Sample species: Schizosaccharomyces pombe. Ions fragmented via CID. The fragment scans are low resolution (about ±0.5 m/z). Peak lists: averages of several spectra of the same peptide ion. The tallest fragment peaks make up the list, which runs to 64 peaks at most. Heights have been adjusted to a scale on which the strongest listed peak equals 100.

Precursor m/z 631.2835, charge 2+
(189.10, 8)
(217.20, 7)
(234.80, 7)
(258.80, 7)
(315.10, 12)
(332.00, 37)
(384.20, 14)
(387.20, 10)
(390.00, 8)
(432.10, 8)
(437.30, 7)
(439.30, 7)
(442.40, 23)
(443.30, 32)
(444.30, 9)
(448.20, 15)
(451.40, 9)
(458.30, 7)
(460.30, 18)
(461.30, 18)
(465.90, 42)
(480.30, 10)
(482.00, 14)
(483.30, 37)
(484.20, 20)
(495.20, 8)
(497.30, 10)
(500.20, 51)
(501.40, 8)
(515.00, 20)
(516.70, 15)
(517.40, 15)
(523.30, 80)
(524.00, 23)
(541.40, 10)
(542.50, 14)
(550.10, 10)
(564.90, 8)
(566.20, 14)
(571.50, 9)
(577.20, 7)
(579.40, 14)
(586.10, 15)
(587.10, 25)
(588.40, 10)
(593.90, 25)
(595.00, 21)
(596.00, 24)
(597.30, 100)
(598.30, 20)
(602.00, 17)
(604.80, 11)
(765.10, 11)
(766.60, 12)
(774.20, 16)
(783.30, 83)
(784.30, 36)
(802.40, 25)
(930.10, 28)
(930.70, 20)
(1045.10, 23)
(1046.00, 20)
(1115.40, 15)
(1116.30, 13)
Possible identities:
- SEDFWHQNAK - near certain
Modifications: none
Formula: C56H76N16O18
Monoisotopic mass: 1260.5523 Da
Share of listed intensity explained: 39%
Cleavages seen: 5 of 9
Protein's organism: Schizosaccharomyces pombe
Order taken from the database: S1-E2, D3-F4, Q7-A9
Matched peaks:
a2	189.10
b2	217.20
b3 or y3	332.00
y4	460.30
y7 2+ or b7 2+	465.90
y8 2+	523.30
y5	597.30
y5 isotope	598.30
y6	783.30
y6 isotope	784.30
b6	802.40
b7 or y7	930.10
b9	1115.40